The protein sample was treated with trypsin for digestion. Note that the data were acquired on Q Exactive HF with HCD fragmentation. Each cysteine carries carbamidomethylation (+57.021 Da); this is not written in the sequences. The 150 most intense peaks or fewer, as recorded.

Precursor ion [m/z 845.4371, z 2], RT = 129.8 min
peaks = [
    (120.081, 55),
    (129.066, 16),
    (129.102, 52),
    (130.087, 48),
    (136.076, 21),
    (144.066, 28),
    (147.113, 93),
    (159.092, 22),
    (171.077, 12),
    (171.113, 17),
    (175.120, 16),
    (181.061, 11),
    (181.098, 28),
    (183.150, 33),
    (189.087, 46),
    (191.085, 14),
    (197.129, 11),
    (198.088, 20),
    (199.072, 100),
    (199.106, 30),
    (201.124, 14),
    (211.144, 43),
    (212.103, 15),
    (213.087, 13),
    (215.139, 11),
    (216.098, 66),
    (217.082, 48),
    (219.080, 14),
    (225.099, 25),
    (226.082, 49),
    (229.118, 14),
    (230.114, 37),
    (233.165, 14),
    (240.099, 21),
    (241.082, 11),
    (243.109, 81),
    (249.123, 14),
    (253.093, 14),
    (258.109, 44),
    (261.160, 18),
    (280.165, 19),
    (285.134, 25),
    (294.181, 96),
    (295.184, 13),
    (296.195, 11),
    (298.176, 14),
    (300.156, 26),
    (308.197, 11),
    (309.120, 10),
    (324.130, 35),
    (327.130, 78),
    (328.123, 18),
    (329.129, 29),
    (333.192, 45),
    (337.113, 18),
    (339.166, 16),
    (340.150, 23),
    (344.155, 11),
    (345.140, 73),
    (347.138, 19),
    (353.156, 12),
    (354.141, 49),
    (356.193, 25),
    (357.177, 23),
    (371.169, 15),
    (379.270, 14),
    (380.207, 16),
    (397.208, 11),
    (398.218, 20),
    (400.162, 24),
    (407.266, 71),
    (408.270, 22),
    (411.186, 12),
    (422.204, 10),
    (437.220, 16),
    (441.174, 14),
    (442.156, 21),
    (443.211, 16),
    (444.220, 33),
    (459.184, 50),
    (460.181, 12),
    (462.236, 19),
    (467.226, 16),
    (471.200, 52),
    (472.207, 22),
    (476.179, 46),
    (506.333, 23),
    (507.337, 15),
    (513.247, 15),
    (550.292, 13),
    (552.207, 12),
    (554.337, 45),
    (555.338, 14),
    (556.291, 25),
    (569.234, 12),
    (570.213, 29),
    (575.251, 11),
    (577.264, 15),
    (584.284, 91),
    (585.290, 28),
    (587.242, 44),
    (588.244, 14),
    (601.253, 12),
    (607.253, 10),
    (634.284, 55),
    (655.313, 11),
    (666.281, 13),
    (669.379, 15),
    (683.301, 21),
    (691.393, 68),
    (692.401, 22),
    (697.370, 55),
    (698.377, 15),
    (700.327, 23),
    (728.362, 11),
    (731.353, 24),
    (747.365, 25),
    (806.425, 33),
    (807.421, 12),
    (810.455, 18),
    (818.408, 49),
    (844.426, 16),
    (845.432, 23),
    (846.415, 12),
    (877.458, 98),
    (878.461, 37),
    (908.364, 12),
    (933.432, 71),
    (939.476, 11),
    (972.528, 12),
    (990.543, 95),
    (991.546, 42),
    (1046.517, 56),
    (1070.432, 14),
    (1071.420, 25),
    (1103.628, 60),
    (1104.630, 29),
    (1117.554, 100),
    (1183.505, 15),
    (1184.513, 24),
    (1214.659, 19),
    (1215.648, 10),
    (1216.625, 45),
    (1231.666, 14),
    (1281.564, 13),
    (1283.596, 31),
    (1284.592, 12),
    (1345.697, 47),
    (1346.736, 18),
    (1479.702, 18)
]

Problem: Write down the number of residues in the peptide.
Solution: 14 residues in total.

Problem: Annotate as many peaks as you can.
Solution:
199.072	b2-H2O
877.458	y7
294.181	y2
990.543	y8
147.113	y1
327.130	b3-H2O
345.140	b3
407.266	y3
691.393	y5
1103.628	y9
120.081	Imm-F
129.102	y1-H2O
471.200	int. ADHF
459.184	b4
130.087	y1-NH3
217.082	b2
189.087	a2
554.337	y4
587.242	b5
991.546	y8 iso1
878.461	y7 iso1
324.130	int. ADH
806.425	y6
1283.596	b11
570.213	b5-NH3
1104.630	y9 iso1
300.156	int. IAD
356.193	int. NQL
400.162	int. DHF
700.327	b6
845.432	precursor++
408.270	y3 iso1
472.207	int. ADHF iso1
692.401	y5 iso1
683.301	b6-NH3
442.156	b4-NH3
398.218	int. HFL
1214.659	y10-NH3
513.247	int. DHFL
371.169	int. QNQ
441.174	b4-H2O
588.244	b5 iso1
555.338	y4 iso1
295.184	y2 iso1
807.421	y6 iso1
1284.592	b11 iso1
972.528	y8-H2O
569.234	b5-H2O
344.155	int. TQN

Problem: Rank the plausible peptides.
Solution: DTQNQLIADHFLFK - 99%
Probable second peptide in the scan: MSQEVAIDALGDEWK/2 at m/z 846.40, with b2 219.080, y2 333.192, b3 347.138, y3 462.236, b4 476.179, b5 575.251, y4 577.264, y5 634.284, y6 747.365, y7 818.408, y8 933.432, y9 1046.517, y10 1117.554, y11 1216.625